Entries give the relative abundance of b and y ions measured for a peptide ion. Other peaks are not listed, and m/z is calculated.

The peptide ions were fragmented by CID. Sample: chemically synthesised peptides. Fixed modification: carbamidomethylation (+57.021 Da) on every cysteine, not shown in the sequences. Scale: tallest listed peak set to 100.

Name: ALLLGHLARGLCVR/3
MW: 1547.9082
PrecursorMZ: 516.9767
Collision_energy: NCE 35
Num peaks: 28
175.119 1 y1
185.128 8 b2
274.155 1 y4^2+
274.187 1 y2
298.213 15 b3
303.192 1 b6^2+
380.716 5 y6^2+
395.253 1 b8^2+
411.297 4 b4
416.235 6 y7^2+
434.218 2 y3
468.318 2 b5
472.777 8 y8^2+
473.303 8 b9^2+
501.814 3 b10^2+
541.306 14 y9^2+
547.302 1 y4
558.356 1 b11^2+
569.817 90 y10^2+
604.324 2 y5
605.377 2 b6
626.359 45 y11^2+
682.901 100 y12^2+
718.461 8 b7
739.443 2 y13^2+
760.425 1 y6
789.498 2 b8
831.462 1 y7

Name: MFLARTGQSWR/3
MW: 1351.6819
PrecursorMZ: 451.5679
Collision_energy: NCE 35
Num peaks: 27
175.119 1 y1
181.103 1 y2^2+
224.619 1 y3^2+
279.116 12 b2
288.648 1 y4^2+
310.173 1 b5^2+
317.159 1 y5^2+
361.198 1 y2
367.683 1 y6^2+
389.207 1 b7^2+
392.200 3 b3
445.733 2 y7^2+
448.230 1 y3
453.237 1 b8^2+
463.237 1 b4
481.252 11 y8^2+
496.753 1 b9^2+
537.794 100 y9^2+
576.289 1 y4
589.792 1 b10^2+
611.328 42 y10^2+
619.338 1 b5
633.310 1 y5
720.386 1 b6
734.358 1 y6
777.408 1 b7
905.466 1 b8

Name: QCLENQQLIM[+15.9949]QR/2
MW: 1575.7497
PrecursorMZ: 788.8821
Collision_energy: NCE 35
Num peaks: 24
289.096 4 b2
303.178 11 y2
402.181 5 b3
450.213 100 y3
523.774 2 y8^2+
531.223 4 b4
563.297 56 y4
588.296 4 y9^2+
644.838 12 y10^2+
645.266 12 b5
676.381 48 y5
724.853 4 y11^2+
773.325 5 b6
804.440 34 y6
901.383 5 b7
932.498 22 y7
1014.467 7 b8
1046.541 39 y8
1127.551 21 b9
1175.584 16 y9
1274.587 5 b10
1288.668 15 y10
1402.645 4 b11
1448.698 1 y11